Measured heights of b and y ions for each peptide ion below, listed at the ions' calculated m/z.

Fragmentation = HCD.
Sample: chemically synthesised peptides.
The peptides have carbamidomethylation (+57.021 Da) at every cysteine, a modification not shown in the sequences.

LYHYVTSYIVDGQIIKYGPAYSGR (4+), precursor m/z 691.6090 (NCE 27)
175.119 126 y(1)
277.155 66 b(2)
319.172 66 y(3)
325.666 143 y(6)²⁺
414.214 187 b(3)
482.236 162 y(4)
499.756 116 y(9)²⁺
514.248 142 b(8)²⁺
553.273 57 y(5)
556.298 216 y(10)²⁺
570.790 74 b(9)²⁺
577.277 69 b(4)
612.840 164 y(11)²⁺
650.326 276 y(6)
676.345 195 b(5)
676.870 103 y(12)²⁺
705.370 472 b(18)³⁺
705.380 472 y(13)²⁺
707.347 352 y(7)
762.894 999 y(14)²⁺
777.393 142 b(6)
812.428 872 y(15)²⁺
864.425 177 b(7)
868.970 97 y(16)²⁺
870.410 429 y(8)
998.505 245 y(9)
1027.488 287 b(8)
1111.589 106 y(10)
1140.572 181 b(9)
1141.596 107 b(20)²⁺

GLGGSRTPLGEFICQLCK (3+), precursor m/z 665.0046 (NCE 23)
147.113 95 y(1)
171.113 163 b(2)
285.156 9 b(4)
307.143 122 y(2)
354.662 55 y(5)²⁺
363.698 18 b(8)²⁺
372.188 6 b(5)
411.204 83 y(6)²⁺
420.228 75 y(3)
420.240 75 b(9)²⁺
448.751 22 b(10)²⁺
484.738 151 y(7)²⁺
513.272 174 b(11)²⁺
528.289 10 b(6)
548.286 70 y(4)
549.260 24 y(8)²⁺
586.807 287 b(12)²⁺
629.337 67 b(7)
643.349 143 b(13)²⁺
682.839 22 y(11)²⁺
708.317 421 y(5)
723.364 36 b(14)²⁺
726.389 12 b(8)
733.363 11 y(12)²⁺
787.393 48 b(15)²⁺
811.413 17 y(13)²⁺
821.401 238 y(6)
839.473 70 b(9)
843.935 70 b(16)²⁺
854.929 36 y(14)²⁺
883.440 78 y(15)²⁺
896.495 42 b(10)
911.951 999 y(16)²⁺
923.951 68 b(17)²⁺
968.469 120 y(7)
1025.537 141 b(11)
1097.512 17 y(8)
1154.533 56 y(9)
1172.606 83 b(12)
1267.617 5 y(10)
1285.690 27 b(13)

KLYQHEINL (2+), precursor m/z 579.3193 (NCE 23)
132.102 34 y(1)
242.186 60 b(2)
246.145 408 y(2)
359.229 68 y(3)
400.208 123 b(6)²⁺
405.250 41 b(3)
456.751 229 b(7)²⁺
488.271 45 y(4)
513.772 999 b(8)²⁺
533.308 42 b(4)
625.330 102 y(5)
670.367 89 b(5)
753.389 36 y(6)
799.410 202 b(6)
912.494 604 b(7)
916.452 148 y(7)
1026.537 46 b(8)
1029.536 121 y(8)

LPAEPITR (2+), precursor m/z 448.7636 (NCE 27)
175.119 10 y(1)
211.144 57 b(2)
243.655 18 y(4)²⁺
276.167 6 y(2)
282.181 20 b(3)
308.177 1 y(5)²⁺
343.695 1 y(6)²⁺
389.251 5 y(3)
392.222 999 y(7)²⁺
411.224 39 b(4)
486.303 230 y(4)
508.277 1 b(5)
615.346 97 y(5)
621.361 1 b(6)
686.383 243 y(6)
783.436 105 y(7)

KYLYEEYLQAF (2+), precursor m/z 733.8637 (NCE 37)
166.086 999 y(1)
237.123 293 y(2)
292.166 41 b(2)
365.182 28 y(3)
405.250 108 b(3)
568.313 107 b(4)
697.356 163 b(5)
826.398 479 b(6)
989.461 487 b(7)
1102.546 150 b(8)
1230.604 25 b(9)

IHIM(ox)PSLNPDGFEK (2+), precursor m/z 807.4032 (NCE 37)
147.113 99 y(1)
251.150 999 b(2)
276.155 87 y(2)
364.234 403 b(3)
423.224 37 y(3)
480.245 240 y(4)
511.270 84 b(4)
595.272 36 y(5)
692.325 469 y(6)
695.354 16 b(6)
750.861 11 y(13)²⁺
806.368 95 y(7)
808.439 11 b(7)
919.452 36 y(8)
922.482 42 b(8)
1006.484 35 y(9)
1103.537 219 y(10)
1191.583 10 b(11)
1250.572 29 y(11)
1363.656 15 y(12)